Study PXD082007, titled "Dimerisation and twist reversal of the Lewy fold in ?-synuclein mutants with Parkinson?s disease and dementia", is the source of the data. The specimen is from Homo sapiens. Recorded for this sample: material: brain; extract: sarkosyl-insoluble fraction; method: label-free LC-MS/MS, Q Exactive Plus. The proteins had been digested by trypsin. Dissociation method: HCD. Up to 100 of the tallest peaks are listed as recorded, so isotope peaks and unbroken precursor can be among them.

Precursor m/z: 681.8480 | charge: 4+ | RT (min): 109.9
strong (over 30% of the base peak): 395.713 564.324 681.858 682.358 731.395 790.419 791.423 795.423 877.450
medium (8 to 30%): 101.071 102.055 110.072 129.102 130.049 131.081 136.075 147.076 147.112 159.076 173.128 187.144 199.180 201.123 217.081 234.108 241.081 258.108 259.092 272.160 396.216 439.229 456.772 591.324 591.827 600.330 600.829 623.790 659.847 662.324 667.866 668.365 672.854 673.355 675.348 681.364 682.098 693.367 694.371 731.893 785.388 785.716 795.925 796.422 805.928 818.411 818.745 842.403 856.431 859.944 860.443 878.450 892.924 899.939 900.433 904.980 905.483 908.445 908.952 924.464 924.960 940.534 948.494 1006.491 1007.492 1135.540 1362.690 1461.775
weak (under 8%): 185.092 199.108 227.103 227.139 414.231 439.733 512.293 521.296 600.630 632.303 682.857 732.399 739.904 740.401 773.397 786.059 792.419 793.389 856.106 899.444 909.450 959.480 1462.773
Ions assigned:
y1	147.11
y5	564.32
y6	693.37
y7	790.42
y7++	395.71
y8	877.45
y8++	439.23
y9	1006.49
y10	1135.54
y11++	632.30
y15++	842.40
y16++	892.92
y20+++	785.39
y21+++	818.41
y22+++	856.11
b2	159.08
b3	272.16
b7++	414.23
b8	940.53
b9++	521.30
b11++	600.33
b13	1461.78
b13++	731.40
b14++	795.42
b15++	859.94
b16++	924.46
y1-H2O	129.10
y7-NH3	773.40
y11-NH3++	623.79
b9-H2O++	512.29
b11-H2O++	591.32
b12-H2O++	672.85
a2	131.08
p++	1362.69
internal-SP	185.09
internal-PE-CO	199.11
internal-ES	217.08
internal-PE	227.10
internal-EE-H2O	241.08
internal-QE	258.11
internal-EE	259.09
imm(Q)	101.07
imm(E)	102.06
imm(H)	110.07
imm(Y)	136.08
y7++ isotope	396.22
y8++ isotope	439.73
b11-H2O++ isotope	591.83
b11++ isotope	600.83
b12-H2O++ isotope	673.36
y6 isotope	694.37
b13++ isotope	731.89
b13++ 2nd isotope	732.40
y20+++ isotope	785.72
y7 isotope	791.42
y7 2nd isotope	792.42
b14++ isotope	795.93
b14++ 2nd isotope	796.42
y21+++ isotope	818.75
b15++ isotope	860.44
y8 isotope	878.45
b16++ isotope	924.96
y9 isotope	1007.49
b13 isotope	1462.77
Putative IDs:
#1 SALVHRYLTGTYVQEESPEGGRFK	99%
Molecular formula: C121H186N34O38
Error: -1.4 ppm
Explained intensity: 72%
Bonds covered: 15 of 23
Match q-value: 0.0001
Neutral mass: 2723.363 Da